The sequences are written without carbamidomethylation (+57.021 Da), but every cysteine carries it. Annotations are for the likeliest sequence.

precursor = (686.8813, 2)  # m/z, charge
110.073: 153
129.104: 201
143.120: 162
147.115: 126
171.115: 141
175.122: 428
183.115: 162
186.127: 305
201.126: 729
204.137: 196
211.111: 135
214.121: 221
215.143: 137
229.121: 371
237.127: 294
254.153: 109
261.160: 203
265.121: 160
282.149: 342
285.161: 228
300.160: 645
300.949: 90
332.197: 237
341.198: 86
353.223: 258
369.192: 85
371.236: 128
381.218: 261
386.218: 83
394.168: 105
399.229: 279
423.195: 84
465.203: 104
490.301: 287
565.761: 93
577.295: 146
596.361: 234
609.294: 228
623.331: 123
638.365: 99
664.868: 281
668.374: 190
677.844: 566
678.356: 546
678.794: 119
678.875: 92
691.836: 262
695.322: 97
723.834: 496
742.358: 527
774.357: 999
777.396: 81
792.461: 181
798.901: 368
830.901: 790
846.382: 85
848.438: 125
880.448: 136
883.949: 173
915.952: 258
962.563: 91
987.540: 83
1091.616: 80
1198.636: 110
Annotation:
- y1, 175.122
- y3, 386.218
- y5, 596.361
- y9²⁺, 490.301
- b2, 265.121
- b3, 394.168
- b4, 465.203
- b7, 777.396
- b9, 987.540
- b11, 1198.636
- y3-NH3, 369.192
- y7-NH3, 792.461
- y9-NH3, 962.563
- y10-NH3, 1091.616
- a2, 237.127
Match: TYEAVGRPLPNR [almost certain]
Formula: C60H97N19O18 | Theoretical neutral mass: 1371.7259 Da | Precursor mass error: +16.1 ppm | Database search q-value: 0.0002 | Organism: Brochothrix thermosphacta | Observed mass: 1371.748 Da | Residues the ladder does not order: T1-Y2, V5-R7, P8-L9, P10-N11

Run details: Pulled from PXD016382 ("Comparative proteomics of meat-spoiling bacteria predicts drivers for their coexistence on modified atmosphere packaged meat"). The sample: material: bacterial cells; medium: meat simulation medium; time: exponential growth phase. Proteins were proteolysed with trypsin. The instrument in this experiment was Q Exactive HF-X; ions were fragmented by HCD.